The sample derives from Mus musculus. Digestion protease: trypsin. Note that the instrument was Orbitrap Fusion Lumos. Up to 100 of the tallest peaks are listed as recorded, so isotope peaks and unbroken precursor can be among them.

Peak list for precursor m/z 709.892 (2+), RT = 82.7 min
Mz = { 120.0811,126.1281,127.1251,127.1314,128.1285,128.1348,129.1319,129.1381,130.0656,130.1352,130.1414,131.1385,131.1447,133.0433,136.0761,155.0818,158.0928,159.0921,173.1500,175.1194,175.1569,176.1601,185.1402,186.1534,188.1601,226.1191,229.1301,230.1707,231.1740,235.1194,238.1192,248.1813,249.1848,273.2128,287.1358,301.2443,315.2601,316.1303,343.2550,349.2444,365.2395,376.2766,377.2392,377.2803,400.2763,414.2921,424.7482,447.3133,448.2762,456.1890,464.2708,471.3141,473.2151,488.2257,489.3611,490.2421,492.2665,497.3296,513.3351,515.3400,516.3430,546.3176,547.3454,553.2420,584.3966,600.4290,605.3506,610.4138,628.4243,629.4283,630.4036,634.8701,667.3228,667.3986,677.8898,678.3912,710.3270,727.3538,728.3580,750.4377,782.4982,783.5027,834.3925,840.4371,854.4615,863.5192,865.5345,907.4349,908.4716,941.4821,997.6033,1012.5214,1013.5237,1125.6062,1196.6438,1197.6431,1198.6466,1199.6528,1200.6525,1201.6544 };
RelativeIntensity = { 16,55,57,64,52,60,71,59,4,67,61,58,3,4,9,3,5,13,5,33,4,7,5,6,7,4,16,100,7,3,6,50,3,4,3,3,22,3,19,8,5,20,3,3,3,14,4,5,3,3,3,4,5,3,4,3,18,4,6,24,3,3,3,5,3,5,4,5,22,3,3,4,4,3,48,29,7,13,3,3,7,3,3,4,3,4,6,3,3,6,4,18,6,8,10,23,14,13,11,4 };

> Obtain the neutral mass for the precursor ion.
By the relation M = (m/z − 1.00728) × 2, M is 1417.769 Da.

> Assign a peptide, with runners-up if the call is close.
1. (+229.16)-IATLPGM(+15.99)WER (confident, 99%)

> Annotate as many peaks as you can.
230.1707 intact tag | 129.1319 reporter | 130.1352 reporter | 127.1314 reporter | 130.1414 reporter | 128.1348 reporter | 129.1381 reporter | 131.1385 reporter | 127.1251 reporter | 126.1281 reporter | 128.1285 reporter | 677.8898 precursor-CH4SO²⁺ | 175.1194 y1 | 678.3912 precursor-CH4SO²⁺ isotope | 515.3400 b3 | 628.4243 b4 | 315.2601 a1 | 343.2550 b1 | 1012.5214 y9-CH4SO | 414.2921 b2 | 727.3538 y6-CH4SO | 159.0921 immonium W | 231.1740 intact tag isotope | 782.4982 b6 | 941.4821 y8-CH4SO | 865.5345 b7-CH4SO | 1013.5237 y9-CH4SO isotope | 158.0928 y1-NH3 | 610.4138 b4-H2O | 473.2151 y3-NH3 | 600.4290 a4 | 497.3296 b3-H2O | 840.4371 y7-CH4SO | 728.3580 y6-CH4SO isotope | 287.1358 y2-NH3 | 490.2421 y3 | 516.3430 b3 isotope | 783.5027 b6 isotope | 131.1447 reporter | 629.4283 b4 isotope

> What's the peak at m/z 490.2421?
m/z 490.2421 = y3; the last 3 residues (WER), charge 1+.